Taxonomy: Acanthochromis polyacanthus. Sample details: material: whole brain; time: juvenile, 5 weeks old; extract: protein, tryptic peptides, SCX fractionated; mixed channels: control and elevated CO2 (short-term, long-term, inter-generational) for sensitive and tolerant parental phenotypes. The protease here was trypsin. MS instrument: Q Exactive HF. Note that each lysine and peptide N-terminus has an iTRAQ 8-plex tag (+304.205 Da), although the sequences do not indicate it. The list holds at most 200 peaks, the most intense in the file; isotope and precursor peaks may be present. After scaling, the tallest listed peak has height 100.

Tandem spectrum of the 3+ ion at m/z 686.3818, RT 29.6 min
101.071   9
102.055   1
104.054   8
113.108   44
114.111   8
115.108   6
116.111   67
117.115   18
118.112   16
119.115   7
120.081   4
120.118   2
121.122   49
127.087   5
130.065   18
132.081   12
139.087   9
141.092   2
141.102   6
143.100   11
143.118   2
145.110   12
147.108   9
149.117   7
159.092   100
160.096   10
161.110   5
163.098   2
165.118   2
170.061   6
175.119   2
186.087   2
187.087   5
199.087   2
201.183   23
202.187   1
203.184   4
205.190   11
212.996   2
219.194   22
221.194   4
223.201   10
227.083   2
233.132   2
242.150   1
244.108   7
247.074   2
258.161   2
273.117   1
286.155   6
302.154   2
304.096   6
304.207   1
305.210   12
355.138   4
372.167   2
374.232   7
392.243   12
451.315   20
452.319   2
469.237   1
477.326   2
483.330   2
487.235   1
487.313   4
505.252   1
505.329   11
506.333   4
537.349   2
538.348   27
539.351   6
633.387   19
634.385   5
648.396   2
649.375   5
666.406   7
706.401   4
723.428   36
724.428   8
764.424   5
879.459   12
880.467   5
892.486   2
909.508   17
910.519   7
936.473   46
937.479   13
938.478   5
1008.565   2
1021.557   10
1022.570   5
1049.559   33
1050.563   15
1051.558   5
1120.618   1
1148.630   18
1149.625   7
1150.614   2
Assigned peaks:
- y1, 451.315
- y2, 538.348
- y3, 666.406
- y4, 723.428
- y5, 909.508
- y6, 1008.565
- b1, 392.243
- b2, 505.329
- b3, 633.387
- b4, 764.424
- b5, 879.459
- b6, 936.473
- b7, 1049.559
- b8, 1148.630
- y3-H2O, 648.396
- y3-NH3, 649.375
- y4-NH3, 706.401
- y5-NH3, 892.486
- b2-H2O, 487.313
- a2, 477.326
- a7, 1021.557
- internal GQ, 186.087
- internal IQ, 242.150
- internal WG, 244.108
- internal MD, 247.074
- internal VW-CO, 258.161
- internal GQS, 273.117
- internal VW, 286.155
- internal MDG, 304.096
- internal WGQ, 372.167
- immonium Q, 101.071
- immonium M, 104.054
- immonium W, 159.092
- whole tag, 305.210
- reporter ion, 113.108
- reporter ion, 114.111
- reporter ion, 115.108
- reporter ion, 116.111
- reporter ion, 117.115
- reporter ion, 118.112
- reporter ion, 119.115
- reporter ion, 120.118
- reporter ion, 121.122
- immonium W 13C, 160.096
- y1 13C, 452.319
- b2 13C, 506.333
- y2 13C, 539.351
- b3 13C, 634.385
- y4 13C, 724.428
- b5 13C, 880.467
- y5 13C, 910.519
- b6 13C, 937.479
- b6 13C2, 938.478
- a7 13C, 1022.570
- b7 13C, 1050.563
- b7 13C2, 1051.558
- b8 13C, 1149.625
Peptide candidates:
1. SIQMDGLVWGQSK [confident]
Modified residues: only the fixed ones